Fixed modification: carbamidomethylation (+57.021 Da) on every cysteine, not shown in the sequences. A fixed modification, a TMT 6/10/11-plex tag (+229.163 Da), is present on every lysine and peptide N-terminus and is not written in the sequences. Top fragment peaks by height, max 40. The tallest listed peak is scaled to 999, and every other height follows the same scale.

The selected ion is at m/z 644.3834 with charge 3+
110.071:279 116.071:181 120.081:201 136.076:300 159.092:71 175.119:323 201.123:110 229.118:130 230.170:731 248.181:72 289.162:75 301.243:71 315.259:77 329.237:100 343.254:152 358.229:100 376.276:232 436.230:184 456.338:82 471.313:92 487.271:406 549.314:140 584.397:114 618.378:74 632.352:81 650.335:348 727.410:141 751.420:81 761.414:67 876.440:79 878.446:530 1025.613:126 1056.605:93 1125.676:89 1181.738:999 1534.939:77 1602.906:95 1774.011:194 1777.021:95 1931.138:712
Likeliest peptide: VYSTALSSFLTKR
Posterior probability: 90%
Molecular formula: C83[13C]8H149N19[15N]2O24
Precursor error: -0.5 ppm
Backbone bonds with an ion: 3 of 12
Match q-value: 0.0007
From protein: Myb-binding protein 1A (MYBBP1A, Q9BQG0)
Taxon: Homo sapiens
Precursor neutral mass: 1930.128 Da
Peaks accounted for: whole tag at 230.170; parent at 1931.138; y1 at 175.119; immonium Y at 136.076; immonium F at 120.081; b1 at 329.237; y12 at 1602.906; b5 at 751.420; a1 at 301.243

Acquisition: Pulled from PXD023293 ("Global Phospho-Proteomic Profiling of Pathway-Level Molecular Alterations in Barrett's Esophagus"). Sample origin: Homo sapiens. Recorded for this sample: material: esophageal biopsy; multiplexed: Barrett's esophagus, paired adjacent normal and non-Barrett's control biopsies. Peptides were produced with trypsin as the protease. Source instrument: Q Exactive HF-X. Fragments with a clear isotope pattern were recalculated as singly charged ions.